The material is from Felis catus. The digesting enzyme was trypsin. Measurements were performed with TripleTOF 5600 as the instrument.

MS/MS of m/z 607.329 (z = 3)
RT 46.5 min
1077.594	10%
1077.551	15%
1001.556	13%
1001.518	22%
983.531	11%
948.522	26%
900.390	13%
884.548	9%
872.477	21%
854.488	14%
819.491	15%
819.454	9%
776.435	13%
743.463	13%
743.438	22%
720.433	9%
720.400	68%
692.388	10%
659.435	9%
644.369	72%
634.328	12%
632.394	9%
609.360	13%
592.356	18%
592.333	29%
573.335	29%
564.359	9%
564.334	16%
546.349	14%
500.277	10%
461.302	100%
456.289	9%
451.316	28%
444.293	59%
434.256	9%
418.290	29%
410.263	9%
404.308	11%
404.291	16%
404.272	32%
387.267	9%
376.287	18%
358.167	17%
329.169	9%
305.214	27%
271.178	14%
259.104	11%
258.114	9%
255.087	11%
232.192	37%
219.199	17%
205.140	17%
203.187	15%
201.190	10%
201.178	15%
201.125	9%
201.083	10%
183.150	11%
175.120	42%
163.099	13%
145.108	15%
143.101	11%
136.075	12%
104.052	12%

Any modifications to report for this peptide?
Yes, modified as follows: an iTRAQ 8-plex tag on the N-terminus.

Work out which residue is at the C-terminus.
R (arginine).

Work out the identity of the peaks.
175.12 y1 +R, 387.27 y3 +VL, 444.29 y4 +G, 573.34 y5 +E, 644.37 y6 +A, 743.44 y7 +V, 872.48 y8 +E, 1001.52 y9 +E, 461.30 b2 +(+304.21)-VG, 592.33 b3 +M, 720.40 b4 +Q, 819.45 b5 +V, 948.52 b6 +E, 1077.55 b7 +E, 271.18 y2-17, 854.49 y8-18, 983.53 y9-18, 376.29 a1, 564.36 a3, 104.05 Imm-M, 305.21 tag ion

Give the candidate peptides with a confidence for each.
(+304.21)-VGMQVEEVAEGVLR, probability 99%

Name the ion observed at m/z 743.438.
The peak at m/z 743.438 is assigned to y7, which represents the last 7 residues (VAEGVLR), charge 1+.

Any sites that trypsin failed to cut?
No missed sites.

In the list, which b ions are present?
b2, b3, b4, b5, b6 and b7.

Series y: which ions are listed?
y1, y3, y4, y5, y6, y7, y8 and y9.